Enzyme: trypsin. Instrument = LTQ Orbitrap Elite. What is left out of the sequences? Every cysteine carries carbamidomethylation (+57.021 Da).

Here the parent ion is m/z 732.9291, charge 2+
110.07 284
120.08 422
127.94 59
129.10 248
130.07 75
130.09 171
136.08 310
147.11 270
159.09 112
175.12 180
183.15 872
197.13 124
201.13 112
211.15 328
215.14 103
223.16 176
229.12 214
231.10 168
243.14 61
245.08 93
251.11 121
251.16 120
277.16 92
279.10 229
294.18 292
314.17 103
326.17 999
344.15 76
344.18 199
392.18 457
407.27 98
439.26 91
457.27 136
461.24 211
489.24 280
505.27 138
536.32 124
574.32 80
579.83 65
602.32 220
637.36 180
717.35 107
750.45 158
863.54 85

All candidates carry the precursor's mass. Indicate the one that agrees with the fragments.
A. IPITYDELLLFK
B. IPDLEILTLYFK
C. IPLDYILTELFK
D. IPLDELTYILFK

C
b and y ions matched to peaks: 5 for A, 5 for B, 10 for C and 5 for D.

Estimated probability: 99%
Peak identities: 147.11 y1, 294.18 y2, 407.27 y3, 536.32 y4, 637.36 y5, 750.45 y6, 863.54 y7, 211.15 b2, 439.26 b4, 602.32 b5, 129.10 y1-H2O, 130.09 y1-NH3, 277.16 y2-NH3, 183.15 a2, 574.32 a5, 197.13 internal LT-H2O, 215.14 internal LT, 229.12 internal LD, 231.10 internal TE, 243.14 internal EL, 251.11 internal DY-CO, 279.10 internal DY, 326.17 internal PLD, 392.18 internal LDY, 457.27 internal ILTE, 489.24 internal PLDY, 505.27 internal LDYI, 120.08 Imm-F, 136.08 Imm-Y